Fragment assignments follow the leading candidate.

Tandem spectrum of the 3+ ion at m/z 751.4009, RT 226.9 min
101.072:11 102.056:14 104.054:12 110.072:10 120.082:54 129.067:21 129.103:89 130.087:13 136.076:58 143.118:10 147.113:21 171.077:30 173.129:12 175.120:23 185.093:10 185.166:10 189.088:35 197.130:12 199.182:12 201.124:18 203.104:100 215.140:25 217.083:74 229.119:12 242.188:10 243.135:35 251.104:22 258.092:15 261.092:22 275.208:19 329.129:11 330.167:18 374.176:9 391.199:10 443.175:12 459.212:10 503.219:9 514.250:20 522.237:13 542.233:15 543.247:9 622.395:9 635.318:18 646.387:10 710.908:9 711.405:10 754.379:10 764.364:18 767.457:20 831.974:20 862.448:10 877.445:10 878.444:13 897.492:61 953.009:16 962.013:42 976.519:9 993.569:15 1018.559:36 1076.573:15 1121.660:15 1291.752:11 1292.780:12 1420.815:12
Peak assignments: y1 +K at 147.113; y2 +K at 275.208; y5 +AYL at 622.395; y8 +EEL at 993.569; y9 +K at 1121.660; y11(2+) +GL at 646.387; y12 +E at 1420.815; y12(2+) at 710.908; y13(2+) +I at 767.457; y14(2+) +Q[+0.9840] at 831.974; y15(2+) +M at 897.492; y16(2+) +E at 962.013; y17(2+) +L at 1018.559; b2 +TD at 217.083; b3 +L at 330.167; b4 +E at 459.212; y1-H2O at 129.103; y1-NH3 at 130.087; y16-H2O(2+) at 953.009; a2 at 189.088; int. DL-CO at 201.124; int. LE-CO at 215.140; int. DL at 229.119; int. LK at 242.188; int. LE at 243.135; int. EM at 261.092; int. LEM at 374.176; int. LEMQ[+0.9840] at 503.219; Imm-E at 102.056; Imm-M at 104.054; Imm-Y at 136.076; y12(2+) 13C at 711.405
Peptide: TDLEMQ[+0.9840]IEGLKEELAYLKK
Confidence in the match: 0.99
Mods: deamidation on Q6; Formula: C100H166N22O34S; Calculated mass: 2251.1658 Da; Mass error: +6.7 ppm; Explained intensity: 58%; Source protein: Keratin, type I cytoskeletal 19 (KRT19, P08727); Location: 198-216; Measured neutral mass: 2251.181 Da

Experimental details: The sample was sourced from Homo sapiens. Experimental condition: material: cell line; strain: OVCA433. Proteolysis was carried out with trypsin. For these spectra the fragmentation method was HCD.